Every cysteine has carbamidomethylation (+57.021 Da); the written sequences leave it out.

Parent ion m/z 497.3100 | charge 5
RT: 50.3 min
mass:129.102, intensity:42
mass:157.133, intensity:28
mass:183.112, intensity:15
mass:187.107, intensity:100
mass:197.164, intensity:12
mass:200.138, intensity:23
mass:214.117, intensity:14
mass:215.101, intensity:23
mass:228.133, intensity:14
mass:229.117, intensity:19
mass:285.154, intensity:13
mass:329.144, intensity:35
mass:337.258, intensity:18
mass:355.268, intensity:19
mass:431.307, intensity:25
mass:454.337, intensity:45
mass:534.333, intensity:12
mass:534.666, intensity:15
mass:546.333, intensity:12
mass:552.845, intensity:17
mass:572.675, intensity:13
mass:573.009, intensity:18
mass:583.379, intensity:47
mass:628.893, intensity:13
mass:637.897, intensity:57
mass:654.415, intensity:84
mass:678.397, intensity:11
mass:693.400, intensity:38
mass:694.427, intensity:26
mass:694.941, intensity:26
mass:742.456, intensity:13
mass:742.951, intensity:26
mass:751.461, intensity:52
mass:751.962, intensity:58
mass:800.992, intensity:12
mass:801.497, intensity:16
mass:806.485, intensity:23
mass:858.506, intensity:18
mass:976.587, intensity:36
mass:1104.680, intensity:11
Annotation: 431.307 (y3 +RKK) | 546.333 (y4 +D) | 693.400 (y5 +F) | 806.485 (y6 +I) | 976.587 (y8 +GL) | 1104.680 (y9 +K) | 552.845 (y9^2) | 637.897 (y11^2 +GI) | 751.461 (y13^2 +NI) | 800.992 (y14^2 +V) | 534.333 (y14^3) | 858.506 (y15^2 +D) | 572.675 (y15^3) | 355.268 (b3 +KLL) | 454.337 (b4 +V) | 583.379 (b5 +E) | 654.415 (b6 +A) | 129.102 (y1-H2O) | 628.893 (y11-H2O^2) | 742.456 (y13-H2O^2) | 742.951 (y13-NH3^2) | 337.258 (b3-H2O) | 187.107 (internal-DV-CO) | 200.138 (internal-NI-CO) | 214.117 (internal-VN) | 215.101 (internal-DV) | 228.133 (internal-NI) | 229.117 (internal-VE) | 285.154 (internal-NIG) | 329.144 (internal-DVN) | 534.666 (y14^3 isotope) | 573.009 (y15^3 isotope) | 751.962 (y13^2 isotope) | 801.497 (y14^2 isotope)
Possible peptides:
* KLLVEALDVNIGIKGLIFDRKK (0.90)
Cleavages seen: 14 of 21; Neutral mass: 2481.514 Da; Order not fixed by the main ion series: K1-L3, N10-I11, G12-I13, G15-L16, R20-K22

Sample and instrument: Derived from Homo sapiens. Peptides were generated by digestion with trypsin. Spectra were acquired by HCD fragmentation.